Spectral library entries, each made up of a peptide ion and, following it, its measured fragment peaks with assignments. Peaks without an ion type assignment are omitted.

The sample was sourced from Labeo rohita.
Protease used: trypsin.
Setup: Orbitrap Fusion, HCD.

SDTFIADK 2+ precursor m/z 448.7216
mz 120.079 intens 100 (immonium F) / mz 129.101 intens 52 (y1-H2O+) / mz 130.085 intens 20 (y1-NH3+) / mz 147.111 intens 49 (y1+) /
mz 175.070 intens 33 (a2+) / mz 203.064 intens 31 (b2+) / mz 262.140 intens 32 (y2+) / mz 286.099 intens 9 (b3-H2O+) /
mz 333.174 intens 48 (y3+) / mz 433.244 intens 8 (TFIA internal) / mz 446.257 intens 43 (y4+) / mz 593.324 intens 23 (y5+) /
mz 694.375 intens 37 (y6+) / mz 791.389 intens 8 (y7-H2O+)
Assignment confidence: confident

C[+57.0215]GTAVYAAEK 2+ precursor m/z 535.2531
mz 102.054 intens 9 (immonium E) / mz 129.101 intens 52 (y1-H2O+) / mz 130.085 intens 21 (y1-NH3+) / mz 133.041 intens 43 (a1+) /
mz 136.074 intens 17 (immonium Y) / mz 147.111 intens 38 (y1+) / mz 173.090 intens 8 (TA internal) / mz 190.062 intens 22 (a2+) /
mz 218.057 intens 48 (b2+) / mz 235.105 intens 8 (YA internal) / mz 258.142 intens 18 (y2-H2O+) / mz 276.153 intens 17 (y2+) /
mz 301.093 intens 27 (b3-H2O+) / mz 306.141 intens 8 (YAA internal) / mz 319.104 intens 58 (b3+) / mz 334.173 intens 11 (AVY internal) /
mz 347.189 intens 34 (y3+) / mz 372.130 intens 17 (b4-H2O+) / mz 390.141 intens 14 (b4+) / mz 405.207 intens 12 (AVYA internal) /
mz 417.717 intens 10 (y8-H2O++) / mz 418.225 intens 42 (y4+) / mz 471.197 intens 8 (b5-H2O+) / mz 526.244 intens 33 (precursor-H2O++) /
mz 581.287 intens 100 (y5+) / mz 680.351 intens 65 (y6+) / mz 751.391 intens 55 (y7+) / mz 852.439 intens 46 (y8+) /
mz 909.459 intens 31 (y9+)
Assignment confidence: confident